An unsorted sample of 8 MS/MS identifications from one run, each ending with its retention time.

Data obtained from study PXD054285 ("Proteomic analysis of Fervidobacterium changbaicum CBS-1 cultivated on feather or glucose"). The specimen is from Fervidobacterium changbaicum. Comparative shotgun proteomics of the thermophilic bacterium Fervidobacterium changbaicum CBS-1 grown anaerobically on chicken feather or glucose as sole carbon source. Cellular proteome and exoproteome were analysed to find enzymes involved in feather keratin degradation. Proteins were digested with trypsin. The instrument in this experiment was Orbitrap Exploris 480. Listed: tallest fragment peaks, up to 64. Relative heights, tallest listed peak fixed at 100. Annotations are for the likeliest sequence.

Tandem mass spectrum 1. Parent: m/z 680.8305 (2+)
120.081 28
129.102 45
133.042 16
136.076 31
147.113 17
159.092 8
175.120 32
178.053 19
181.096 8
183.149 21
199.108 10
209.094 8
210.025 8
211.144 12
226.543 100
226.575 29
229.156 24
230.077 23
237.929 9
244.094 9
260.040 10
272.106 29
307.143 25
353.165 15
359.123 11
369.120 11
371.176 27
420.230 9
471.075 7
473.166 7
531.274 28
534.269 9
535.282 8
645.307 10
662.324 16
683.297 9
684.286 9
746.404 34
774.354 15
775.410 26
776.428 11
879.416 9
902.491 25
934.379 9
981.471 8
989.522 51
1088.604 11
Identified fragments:
| m/z | ion |
|---|---|
| 147.113 | y1 +K |
| 307.143 | y2 +C[+57.0215] |
| 420.230 | y3 +I |
| 534.269 | y4 +N |
| 662.324 | y5 +Q |
| 775.410 | y6 +L |
| 230.077 | b2 +DN |
| 359.123 | b3 +E |
| 473.166 | b4 +N |
| 129.102 | y1-H2O |
| 645.307 | y5-NH3 |
| 133.042 | imm. C(cam) |
Candidate sequences: {"DNENLLQNIC[+57.0215]K": 0.99}
RT: 63.1 min

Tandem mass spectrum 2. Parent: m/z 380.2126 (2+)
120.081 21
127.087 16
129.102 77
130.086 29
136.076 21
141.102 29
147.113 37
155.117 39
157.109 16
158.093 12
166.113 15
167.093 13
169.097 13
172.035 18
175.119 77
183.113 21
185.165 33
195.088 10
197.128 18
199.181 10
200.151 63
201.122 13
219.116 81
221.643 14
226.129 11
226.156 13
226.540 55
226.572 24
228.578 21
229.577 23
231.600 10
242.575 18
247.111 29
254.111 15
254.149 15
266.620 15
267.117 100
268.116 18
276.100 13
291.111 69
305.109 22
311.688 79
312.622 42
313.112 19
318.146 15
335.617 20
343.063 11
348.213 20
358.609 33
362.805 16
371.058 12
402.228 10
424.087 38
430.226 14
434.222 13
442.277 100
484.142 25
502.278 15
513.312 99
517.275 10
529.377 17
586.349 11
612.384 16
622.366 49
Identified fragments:
| m/z | ion |
|---|---|
| 175.119 | y1 +R |
| 442.277 | y4 +PAV |
| 221.643 | y4(2+) |
| 513.312 | y5 +A |
| 612.384 | y6 +V |
| 247.111 | b2 +M[+15.9949]V |
| 318.146 | b3 +A |
| 157.109 | y1-H2O |
| 158.093 | y1-NH3 |
| 183.113 | b2-CH4SO |
| 254.149 | b3-CH4SO |
| 219.116 | a2 |
| 348.213 | precursor-CH4SO(2+) |
Candidate sequences: {"M[+15.9949]VAPAVR": 0.95}
RT: 17.7 min

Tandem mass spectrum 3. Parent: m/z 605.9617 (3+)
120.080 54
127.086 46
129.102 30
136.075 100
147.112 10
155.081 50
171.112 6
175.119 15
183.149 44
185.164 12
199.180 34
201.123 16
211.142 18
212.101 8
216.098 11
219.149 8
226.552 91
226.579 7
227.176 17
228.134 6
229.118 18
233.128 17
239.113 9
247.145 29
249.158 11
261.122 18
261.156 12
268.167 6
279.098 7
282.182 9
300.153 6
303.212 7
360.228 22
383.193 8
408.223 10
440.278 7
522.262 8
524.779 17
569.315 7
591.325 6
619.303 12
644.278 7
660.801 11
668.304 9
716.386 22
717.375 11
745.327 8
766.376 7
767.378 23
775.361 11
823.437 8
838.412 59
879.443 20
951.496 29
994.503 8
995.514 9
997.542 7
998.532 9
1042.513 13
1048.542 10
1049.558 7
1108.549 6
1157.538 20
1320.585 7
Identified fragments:
| m/z | ion |
|---|---|
| 175.119 | y1 +R |
| 303.212 | y2 +K |
| 440.278 | y3 +H |
| 569.315 | y4 +E |
| 716.386 | y5 +F |
| 879.443 | y6 +Y |
| 1042.513 | y7 +Y |
| 1157.538 | y8 +D |
| 1320.585 | y9 +Y |
| 660.801 | y9(2+) |
| 155.081 | b2 +GP |
| 268.167 | b3 +L |
| 383.193 | b4 +D |
| 127.086 | a2 |
| 120.080 | imm. F |
| 136.075 | imm. Y |
Candidate sequences: {"GPLDLYDYYFEHKR": 0.99}
RT: 79.9 min

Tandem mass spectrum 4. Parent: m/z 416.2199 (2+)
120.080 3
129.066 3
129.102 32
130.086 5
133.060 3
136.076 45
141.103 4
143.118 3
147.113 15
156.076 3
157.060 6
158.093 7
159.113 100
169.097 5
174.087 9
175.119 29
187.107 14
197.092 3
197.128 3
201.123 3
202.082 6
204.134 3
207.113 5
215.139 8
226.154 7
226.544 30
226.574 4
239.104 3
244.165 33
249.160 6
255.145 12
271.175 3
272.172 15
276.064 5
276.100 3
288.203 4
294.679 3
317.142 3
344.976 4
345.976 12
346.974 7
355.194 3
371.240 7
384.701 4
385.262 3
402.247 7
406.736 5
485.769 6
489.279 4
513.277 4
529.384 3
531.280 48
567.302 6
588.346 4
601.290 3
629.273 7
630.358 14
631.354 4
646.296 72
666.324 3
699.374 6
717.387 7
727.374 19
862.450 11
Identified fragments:
| m/z | ion |
|---|---|
| 175.119 | y1 +R |
| 288.203 | y2 +L |
| 402.247 | y3 +N |
| 531.280 | y4 +E |
| 630.358 | y5 +V |
| 717.387 | y6 +S |
| 202.082 | b2 +NS |
| 158.093 | y1-NH3 |
| 271.175 | y2-NH3 |
| 513.277 | y4-H2O |
| 699.374 | y6-H2O |
| 174.087 | a2 |
Candidate sequences: {"NSVENLR": 0.99}
RT: 19.1 min

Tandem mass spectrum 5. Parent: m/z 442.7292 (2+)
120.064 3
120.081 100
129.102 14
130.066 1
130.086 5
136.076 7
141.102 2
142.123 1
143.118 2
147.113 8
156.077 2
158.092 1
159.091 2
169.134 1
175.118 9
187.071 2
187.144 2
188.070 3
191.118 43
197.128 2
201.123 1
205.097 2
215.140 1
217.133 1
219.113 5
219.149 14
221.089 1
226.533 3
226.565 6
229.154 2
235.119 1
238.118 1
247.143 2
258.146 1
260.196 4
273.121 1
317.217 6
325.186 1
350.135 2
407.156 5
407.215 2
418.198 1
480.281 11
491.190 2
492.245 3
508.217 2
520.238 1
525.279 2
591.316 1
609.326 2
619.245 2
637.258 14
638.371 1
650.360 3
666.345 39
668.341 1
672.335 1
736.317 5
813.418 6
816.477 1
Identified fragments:
| m/z | ion |
|---|---|
| 147.113 | y1 +K |
| 260.196 | y2 +L |
| 317.217 | y3 +G |
| 480.281 | y4 +Y |
| 609.326 | y5 +E |
| 666.345 | y6 +G |
| 813.418 | y7 +F |
| 407.215 | y7(2+) |
| 219.113 | b2 +AF |
| 129.102 | y1-H2O |
| 130.086 | y1-NH3 |
| 591.316 | y5-H2O |
| 191.118 | a2 |
| 187.071 | GE internal |
| 205.097 | FG internal |
| 350.135 | GEY internal |
| 407.156 | GEYG internal |
| 120.081 | imm. F |
| 136.076 | imm. Y |
Candidate sequences: {"AFGEYGLK": 0.99}
RT: 45.8 min

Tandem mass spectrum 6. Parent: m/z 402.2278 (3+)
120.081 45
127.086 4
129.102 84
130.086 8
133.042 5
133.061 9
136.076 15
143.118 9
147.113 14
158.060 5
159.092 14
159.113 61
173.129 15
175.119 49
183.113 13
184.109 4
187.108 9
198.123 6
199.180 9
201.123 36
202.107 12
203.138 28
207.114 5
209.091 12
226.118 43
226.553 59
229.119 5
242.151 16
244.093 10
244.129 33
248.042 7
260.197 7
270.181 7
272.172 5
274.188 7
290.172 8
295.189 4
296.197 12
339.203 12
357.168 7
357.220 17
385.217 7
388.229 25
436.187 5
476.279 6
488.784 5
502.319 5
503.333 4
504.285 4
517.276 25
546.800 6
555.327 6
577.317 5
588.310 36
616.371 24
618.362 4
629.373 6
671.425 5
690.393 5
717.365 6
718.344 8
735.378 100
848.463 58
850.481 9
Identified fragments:
| m/z | ion |
|---|---|
| 175.119 | y1 +R |
| 274.188 | y2 +V |
| 388.229 | y3 +N |
| 517.276 | y4 +E |
| 588.310 | y5 +A |
| 735.378 | y6 +F |
| 848.463 | y7 +I |
| 488.784 | y8(2+) +K |
| 229.119 | b2 +ID |
| 717.365 | y6-H2O |
| 718.344 | y6-NH3 |
| 339.203 | b3-H2O |
| 201.123 | a2 |
| 504.285 | DKIF internal |
| 120.081 | imm. F |
Candidate sequences: {"IDKIFAENVR": 0.99}
RT: 40.5 min

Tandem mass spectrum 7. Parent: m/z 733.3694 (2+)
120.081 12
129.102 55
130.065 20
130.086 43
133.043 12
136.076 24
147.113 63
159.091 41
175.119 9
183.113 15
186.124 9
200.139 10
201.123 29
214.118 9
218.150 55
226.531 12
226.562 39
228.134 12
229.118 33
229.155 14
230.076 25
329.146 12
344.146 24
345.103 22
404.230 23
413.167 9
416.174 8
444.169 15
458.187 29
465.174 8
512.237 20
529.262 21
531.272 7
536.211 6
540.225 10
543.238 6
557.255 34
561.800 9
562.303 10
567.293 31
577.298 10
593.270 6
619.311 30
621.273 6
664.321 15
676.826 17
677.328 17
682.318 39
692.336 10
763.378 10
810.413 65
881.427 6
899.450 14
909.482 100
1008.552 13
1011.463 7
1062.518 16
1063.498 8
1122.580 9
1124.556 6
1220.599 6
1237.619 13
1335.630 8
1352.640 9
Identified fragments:
| m/z | ion |
|---|---|
| 147.113 | y1 +K |
| 218.150 | y2 +A |
| 404.230 | y3 +W |
| 567.293 | y4 +Y |
| 682.318 | y5 +D |
| 810.413 | y6 +K |
| 909.482 | y7 +V |
| 1008.552 | y8 +V |
| 1122.580 | y9 +N |
| 561.800 | y9(2+) |
| 1237.619 | y10 +D |
| 619.311 | y10(2+) |
| 1352.640 | y11 +D |
| 676.826 | y11(2+) |
| 229.118 | b2 +LD |
| 344.146 | b3 +D |
| 458.187 | b4 +N |
| 557.255 | b5 +V |
| 899.450 | b8 +VKD |
| 1062.518 | b9 +Y |
| 129.102 | y1-H2O |
| 130.086 | y1-NH3 |
| 200.139 | y2-H2O |
| 1220.599 | y10-NH3 |
| 1335.630 | y11-NH3 |
| 540.225 | b5-NH3 |
| 881.427 | b8-H2O |
| 201.123 | a2 |
| 529.262 | a5 |
| 186.124 | NV-CO internal |
| 214.118 | NV internal |
| 230.076 | DN internal |
| 329.146 | DNV internal |
| 345.103 | DDN internal |
| 444.169 | DDNV internal |
| 465.174 | DYW internal |
| 536.211 | DYWA internal |
| 593.270 | KDYW internal |
| 136.076 | imm. Y |
| 159.091 | imm. W |
| 562.303 | y9(2+)+i |
| 677.328 | y11(2+)+i |
Candidate sequences: {"LDDNVVKDYWAK": 0.99}
RT: 67.5 min

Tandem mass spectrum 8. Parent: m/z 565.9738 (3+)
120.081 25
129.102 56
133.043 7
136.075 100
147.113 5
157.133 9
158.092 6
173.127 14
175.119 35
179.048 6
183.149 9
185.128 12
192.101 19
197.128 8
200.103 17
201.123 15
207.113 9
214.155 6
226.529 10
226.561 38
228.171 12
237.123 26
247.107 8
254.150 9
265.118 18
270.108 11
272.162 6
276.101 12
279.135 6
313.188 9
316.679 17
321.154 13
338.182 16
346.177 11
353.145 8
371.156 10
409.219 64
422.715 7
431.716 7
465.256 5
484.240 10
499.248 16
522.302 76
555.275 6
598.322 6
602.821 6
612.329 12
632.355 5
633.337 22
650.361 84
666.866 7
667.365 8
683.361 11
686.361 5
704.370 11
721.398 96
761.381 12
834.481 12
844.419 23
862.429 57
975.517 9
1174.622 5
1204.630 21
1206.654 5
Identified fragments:
| m/z | ion |
|---|---|
| 175.119 | y1 +R |
| 338.182 | y2 +Y |
| 409.219 | y3 +A |
| 522.302 | y4 +I |
| 650.361 | y5 +Q |
| 721.398 | y6 +A |
| 834.481 | y7 +L |
| 1204.630 | y11 |
| 602.821 | y11(2+) |
| 666.866 | y12(2+) +K |
| 265.118 | b2 +YT |
| 761.381 | b7 |
| 862.429 | b8 +T |
| 431.716 | b8(2+) |
| 975.517 | b9 +L |
| 158.092 | y1-NH3 |
| 321.154 | y2-NH3 |
| 633.337 | y5-NH3 |
| 704.370 | y6-NH3 |
| 247.107 | b2-H2O |
| 346.177 | b3-H2O |
| 844.419 | b8-H2O |
| 422.715 | b8-H2O(2+) |
| 237.123 | a2 |
| 157.133 | LA-CO internal |
| 173.127 | TV-CO internal |
| 185.128 | LA internal |
| 200.103 | AQ internal |
| 201.123 | TV internal |
| 228.171 | VK internal |
| 270.108 | PGD internal |
| 313.188 | LAQ internal |
| 371.156 | PGDT internal |
| 484.240 | PGDTL internal |
| 555.275 | PGDTLA internal |
| 136.075 | imm. Y |
| 667.365 | y12(2+)+i |
Candidate sequences: {"YTVKPGDTLAQIAYR": 0.99}
RT: 58.9 min